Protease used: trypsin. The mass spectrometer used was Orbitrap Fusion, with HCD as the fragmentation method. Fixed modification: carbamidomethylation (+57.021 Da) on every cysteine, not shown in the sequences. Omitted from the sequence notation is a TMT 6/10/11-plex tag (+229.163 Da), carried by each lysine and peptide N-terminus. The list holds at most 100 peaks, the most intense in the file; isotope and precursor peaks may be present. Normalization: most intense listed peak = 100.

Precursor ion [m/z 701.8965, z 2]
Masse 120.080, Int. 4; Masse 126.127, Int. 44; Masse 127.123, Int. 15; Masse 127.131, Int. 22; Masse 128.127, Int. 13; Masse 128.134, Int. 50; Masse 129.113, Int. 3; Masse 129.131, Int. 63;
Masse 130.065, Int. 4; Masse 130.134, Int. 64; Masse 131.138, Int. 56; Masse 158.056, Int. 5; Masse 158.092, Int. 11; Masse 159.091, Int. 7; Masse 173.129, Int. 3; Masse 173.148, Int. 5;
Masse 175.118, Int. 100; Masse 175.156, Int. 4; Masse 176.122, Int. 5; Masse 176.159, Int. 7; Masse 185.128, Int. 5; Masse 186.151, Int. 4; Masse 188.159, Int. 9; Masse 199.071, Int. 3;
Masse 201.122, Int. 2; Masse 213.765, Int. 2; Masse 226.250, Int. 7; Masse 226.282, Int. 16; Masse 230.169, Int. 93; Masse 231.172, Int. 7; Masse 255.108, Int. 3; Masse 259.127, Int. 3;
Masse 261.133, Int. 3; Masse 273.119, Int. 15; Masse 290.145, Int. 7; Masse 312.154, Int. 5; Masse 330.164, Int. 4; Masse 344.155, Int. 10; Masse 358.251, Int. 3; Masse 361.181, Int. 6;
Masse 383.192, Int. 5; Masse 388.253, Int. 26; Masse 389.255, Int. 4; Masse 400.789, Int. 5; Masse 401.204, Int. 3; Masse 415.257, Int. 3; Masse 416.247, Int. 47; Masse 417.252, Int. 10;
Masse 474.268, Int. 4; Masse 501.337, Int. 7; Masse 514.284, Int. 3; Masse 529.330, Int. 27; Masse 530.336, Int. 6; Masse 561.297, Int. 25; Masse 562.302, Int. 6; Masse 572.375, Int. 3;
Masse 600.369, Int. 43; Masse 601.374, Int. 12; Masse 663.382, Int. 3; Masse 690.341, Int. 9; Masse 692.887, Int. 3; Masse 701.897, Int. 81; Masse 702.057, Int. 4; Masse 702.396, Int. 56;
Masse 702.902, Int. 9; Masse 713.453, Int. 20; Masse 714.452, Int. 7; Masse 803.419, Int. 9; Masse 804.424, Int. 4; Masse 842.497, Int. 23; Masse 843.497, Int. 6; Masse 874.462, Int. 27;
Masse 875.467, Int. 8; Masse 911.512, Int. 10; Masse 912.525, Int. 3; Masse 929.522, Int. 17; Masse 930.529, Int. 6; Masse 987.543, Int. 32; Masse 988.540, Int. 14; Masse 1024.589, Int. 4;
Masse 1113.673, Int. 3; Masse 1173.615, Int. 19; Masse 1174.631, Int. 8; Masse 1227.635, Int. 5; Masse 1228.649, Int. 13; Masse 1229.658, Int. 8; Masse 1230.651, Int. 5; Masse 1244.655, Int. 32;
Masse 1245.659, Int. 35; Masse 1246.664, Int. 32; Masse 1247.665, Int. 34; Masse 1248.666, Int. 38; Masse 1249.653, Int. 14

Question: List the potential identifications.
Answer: WIAIESLADR - 99%

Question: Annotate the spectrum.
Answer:
175.118: y1
290.145: y2
361.181: y3
474.268: y4
561.297: y5
690.341: y6
803.419: y7
874.462: y8
987.543: y9
416.247: b1
529.330: b2
600.369: b3
713.453: b4
842.497: b5
929.522: b6
158.092: y1-NH3
273.119: y2-NH3
344.155: y3-NH3
911.512: b6-H2O
1024.589: b7-H2O
388.253: a1
501.337: a2
572.375: a3
692.887: parent-H2O(2+)
701.897: parent(2+)
173.129: int SL-CO
185.128: int IA
201.122: int SL
312.154: int IES-H2O
330.164: int IES
401.204: int AIES
129.113: imm R
159.091: imm W
230.169: intact tag
126.127: reporter
127.123: reporter
127.131: reporter
128.127: reporter
128.134: reporter
129.131: reporter
130.134: reporter
131.138: reporter
176.122: y1 13C
231.172: intact tag 13C
389.255: a1 13C
417.252: b1 13C
530.336: b2 13C
562.302: y5 13C
601.374: b3 13C
702.396: parent(2+) 13C
702.902: parent(2+) 13C2
714.452: b4 13C
804.424: y7 13C
843.497: b5 13C
875.467: y8 13C
930.529: b6 13C
988.540: y9 13C

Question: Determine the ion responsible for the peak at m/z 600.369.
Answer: m/z 600.369 represents b3, namely the first 3 residues (WIA), charge 1+.

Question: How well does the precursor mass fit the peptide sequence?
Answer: Taking 701.8982 as the calculated m/z, the error equals -2.5 ppm.

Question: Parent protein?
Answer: Tyrosine-protein kinase Mer (MERTK, Q12866), residues 766 to 775; it is shared, with other genes numbering 1.